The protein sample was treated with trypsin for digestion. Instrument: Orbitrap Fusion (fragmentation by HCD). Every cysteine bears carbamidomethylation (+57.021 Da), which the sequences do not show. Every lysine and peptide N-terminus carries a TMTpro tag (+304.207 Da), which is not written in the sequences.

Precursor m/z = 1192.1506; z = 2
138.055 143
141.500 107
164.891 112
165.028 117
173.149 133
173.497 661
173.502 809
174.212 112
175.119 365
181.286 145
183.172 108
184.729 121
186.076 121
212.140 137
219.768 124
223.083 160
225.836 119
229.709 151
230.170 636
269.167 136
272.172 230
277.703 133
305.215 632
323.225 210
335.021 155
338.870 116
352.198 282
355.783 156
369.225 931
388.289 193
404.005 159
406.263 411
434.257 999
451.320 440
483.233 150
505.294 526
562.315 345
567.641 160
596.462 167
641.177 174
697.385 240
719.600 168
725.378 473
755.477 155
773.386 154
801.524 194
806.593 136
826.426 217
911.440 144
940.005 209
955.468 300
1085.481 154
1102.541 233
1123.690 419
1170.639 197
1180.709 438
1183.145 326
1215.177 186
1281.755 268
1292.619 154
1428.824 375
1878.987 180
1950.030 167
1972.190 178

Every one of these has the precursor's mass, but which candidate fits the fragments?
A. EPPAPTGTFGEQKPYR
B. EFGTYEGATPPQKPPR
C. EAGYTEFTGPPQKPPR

The answer is EAGYTEFTGPPQKPPR, option C. b and y ions matched: 3 for A, 7 for B and 18 for C.

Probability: 99%
Annotation: 434.257 b1, 369.225 y3, 305.215 whole tag, 505.294 b2, 725.378 b4, 1180.709 y8, 1123.690 y7, 406.263 a1, 1428.824 y10, 175.119 y1, 562.315 b3, 1183.145 p-H2O++, 955.468 b6, 352.198 y3-NH3, 1281.755 y9, 697.385 a4, 1102.541 b7, 272.172 y2, 826.426 b5, 940.005 y14++, 801.524 y4, 1878.987 y14, 1950.030 y15, 755.477 PPQK internal